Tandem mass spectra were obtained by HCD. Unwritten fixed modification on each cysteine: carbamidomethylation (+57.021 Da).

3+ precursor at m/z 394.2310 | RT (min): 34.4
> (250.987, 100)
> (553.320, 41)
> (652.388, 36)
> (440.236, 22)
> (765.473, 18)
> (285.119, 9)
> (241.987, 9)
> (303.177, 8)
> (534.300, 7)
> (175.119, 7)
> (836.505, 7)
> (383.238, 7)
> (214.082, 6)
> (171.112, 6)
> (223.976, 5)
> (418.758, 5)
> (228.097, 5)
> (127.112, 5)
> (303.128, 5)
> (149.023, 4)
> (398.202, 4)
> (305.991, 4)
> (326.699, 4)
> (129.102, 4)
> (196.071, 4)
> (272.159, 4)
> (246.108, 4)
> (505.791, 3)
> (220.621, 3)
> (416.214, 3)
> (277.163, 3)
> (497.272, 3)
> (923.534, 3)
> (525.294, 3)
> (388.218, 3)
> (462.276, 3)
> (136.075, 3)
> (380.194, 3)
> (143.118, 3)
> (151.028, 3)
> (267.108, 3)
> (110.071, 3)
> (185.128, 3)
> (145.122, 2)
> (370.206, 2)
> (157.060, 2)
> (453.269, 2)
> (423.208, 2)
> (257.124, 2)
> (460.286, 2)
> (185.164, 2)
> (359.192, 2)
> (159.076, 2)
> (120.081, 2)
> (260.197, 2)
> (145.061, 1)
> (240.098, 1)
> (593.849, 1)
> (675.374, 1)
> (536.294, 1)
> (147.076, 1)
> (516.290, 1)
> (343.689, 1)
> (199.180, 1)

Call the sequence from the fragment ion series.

Taking the precursor at m/z 394.2310 with its charge of 3+, we get a neutral mass of 1179.671 Da.

y ladder as read from the C-terminus, with water plus a proton (19.018) as the base:
y1 175.119: +156.101 = R
y2 303.177: +128.058 = Q
y3 440.236: +137.059 = H
y4 553.320: +113.084 = L/I
y5 652.388: +99.068 = V
y6 765.473: +113.085 = L/I
y7 836.505: +71.032 = A
y8 923.534: +87.029 = S
Subtract the last y ion from the whole peptide (MH+): 257.14 = a gap, perhaps E + K, or R + T

b series, read from the N-terminus, beginning at a proton (1.007):
b2 171.112: +170.105 = a gap, perhaps A + V, or G + L/I
b? 416.214: +245.102 = a gap, perhaps M + N

Between the cleavages of b 171.112 and y 923.534, by the precursor mass: 87.04 = S

Partial sequence: [170.105]SSALVLHQR. Mass does not tell L from I, so L stands for either.

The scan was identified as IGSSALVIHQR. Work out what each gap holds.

IG weighs 170.106, for the gap of 170.105.
The peptide's calculated mass is 1179.672 Da.

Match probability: 99%
Peak assignments: 175.12 y(1), 303.18 y(2), 440.24 y(3), 220.62 y(3) 2+, 553.32 y(4), 277.16 y(4) 2+, 652.39 y(5), 326.70 y(5) 2+, 765.47 y(6), 383.24 y(6) 2+, 836.51 y(7), 418.76 y(7) 2+, 923.53 y(8), 462.28 y(8) 2+, 505.79 y(9) 2+, 534.30 y(10) 2+, 171.11 b(2), 416.21 b(5), 423.21 y(3)-NH3, 536.29 y(4)-NH3, 453.27 y(8)-H2O 2+, 497.27 y(9)-NH3 2+, 525.29 y(10)-H2O 2+, 398.20 b(5)-H2O, 143.12 a(2), 388.22 a(5), 145.06 internal GS, 159.08 internal SA, 185.13 internal AL, 228.10 internal SSA-H2O, 246.11 internal SSA, 272.16 internal SAL, 303.13 internal GSSA, 359.19 internal SSAL, 110.07 Imm-H